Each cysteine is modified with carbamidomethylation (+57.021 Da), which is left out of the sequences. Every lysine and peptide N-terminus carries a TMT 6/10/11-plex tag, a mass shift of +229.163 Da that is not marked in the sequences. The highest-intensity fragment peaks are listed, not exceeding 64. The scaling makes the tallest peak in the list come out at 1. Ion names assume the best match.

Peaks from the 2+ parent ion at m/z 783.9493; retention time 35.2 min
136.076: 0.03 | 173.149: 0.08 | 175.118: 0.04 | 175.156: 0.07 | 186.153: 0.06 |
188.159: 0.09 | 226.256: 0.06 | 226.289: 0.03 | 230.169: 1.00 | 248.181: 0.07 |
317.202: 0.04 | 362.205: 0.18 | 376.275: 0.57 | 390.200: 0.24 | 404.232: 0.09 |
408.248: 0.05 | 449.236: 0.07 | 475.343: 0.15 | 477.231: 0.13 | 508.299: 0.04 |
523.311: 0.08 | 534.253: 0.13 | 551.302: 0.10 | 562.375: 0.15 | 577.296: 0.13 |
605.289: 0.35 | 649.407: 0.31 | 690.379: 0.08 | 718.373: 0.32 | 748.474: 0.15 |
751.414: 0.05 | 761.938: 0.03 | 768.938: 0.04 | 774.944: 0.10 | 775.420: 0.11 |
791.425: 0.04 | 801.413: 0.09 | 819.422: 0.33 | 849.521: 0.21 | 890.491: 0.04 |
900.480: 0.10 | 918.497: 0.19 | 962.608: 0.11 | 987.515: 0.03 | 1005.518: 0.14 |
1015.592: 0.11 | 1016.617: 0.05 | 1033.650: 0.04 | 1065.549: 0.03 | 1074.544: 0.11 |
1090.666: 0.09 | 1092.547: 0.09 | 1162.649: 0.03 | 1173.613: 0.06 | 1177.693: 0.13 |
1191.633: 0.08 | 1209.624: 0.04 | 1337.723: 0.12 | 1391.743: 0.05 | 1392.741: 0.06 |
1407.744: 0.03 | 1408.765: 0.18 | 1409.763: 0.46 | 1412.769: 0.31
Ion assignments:
  230.169 whole tag
  362.205 a1
  376.275 y1
  390.200 b1
  449.236 a2
  475.343 y2
  477.231 b2
  534.253 b3
  562.375 y3
  577.296 a4
  605.289 b4
  649.407 y4
  690.379 a5
  718.373 b5
  748.474 y5
  774.944 p-H2O^2
  791.425 a6
  801.413 b6-H2O
  819.422 b6
  849.521 y6
  890.491 a7
  900.480 b7-H2O
  918.497 b7
  962.608 y7
  987.515 b8-H2O
  1005.518 b8
  1016.617 y8-NH3
  1033.650 y8
  1074.544 b9-H2O
  1090.666 y9
  1092.547 b9
  1173.613 b10-H2O
  1177.693 y10
Interpretation: CSGALTVSSVK, firm, 99%
Formula: C61[13C]8H121N15[15N]2O21S; Calculated mass: 1565.8853 Da; Precursor error: -0.8 ppm; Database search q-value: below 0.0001; Taxon: Homo sapiens; Measured neutral mass: 1565.884 Da

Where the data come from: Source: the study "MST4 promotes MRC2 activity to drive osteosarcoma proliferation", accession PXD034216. The sample under study is from Homo sapiens. Conditions of this sample: strain: SaOS-2; material: osteosarcoma cells; tmt mix: MST4 overexpression and empty vector control, three replicates each. Enzyme used for proteolysis: trypsin. Instrument: Orbitrap Fusion; fragmentation: HCD.